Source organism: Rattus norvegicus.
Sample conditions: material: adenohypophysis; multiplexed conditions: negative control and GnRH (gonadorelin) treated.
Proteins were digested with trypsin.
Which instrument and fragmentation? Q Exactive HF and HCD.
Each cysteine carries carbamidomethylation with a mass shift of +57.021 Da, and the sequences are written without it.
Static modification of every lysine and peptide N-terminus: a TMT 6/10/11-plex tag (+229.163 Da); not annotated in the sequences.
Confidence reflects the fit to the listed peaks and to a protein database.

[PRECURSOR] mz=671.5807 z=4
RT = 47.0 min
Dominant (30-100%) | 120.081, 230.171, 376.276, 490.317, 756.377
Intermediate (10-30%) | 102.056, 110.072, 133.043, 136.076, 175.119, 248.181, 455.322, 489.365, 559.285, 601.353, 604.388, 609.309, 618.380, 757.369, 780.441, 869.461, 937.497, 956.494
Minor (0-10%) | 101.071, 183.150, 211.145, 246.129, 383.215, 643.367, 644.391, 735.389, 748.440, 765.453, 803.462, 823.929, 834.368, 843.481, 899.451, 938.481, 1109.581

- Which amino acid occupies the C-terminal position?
  Residue: lysine (K).

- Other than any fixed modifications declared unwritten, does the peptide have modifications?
  No reportable modification.

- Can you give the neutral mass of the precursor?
  Multiplying (m/z − 1.00728) by 4 gives a neutral mass of 2682.294 Da.

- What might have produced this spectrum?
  {"DTYFLSSEECITAGDFQNK": "99%"}

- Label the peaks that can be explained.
  376.28 = y1, 490.32 = y2, 618.38 = y3, 765.45 = y4, 937.50 = y6, 1109.58 = y8, 609.31 = b3, 756.38 = b4, 869.46 = b5, 956.49 = b6, 601.35 = y3-NH3, 938.48 = b6-H2O, 101.07 = Imm-Q, 102.06 = Imm-E, 120.08 = Imm-F, 133.04 = Imm-C(cam), 136.08 = Imm-Y, 230.17 = tag ion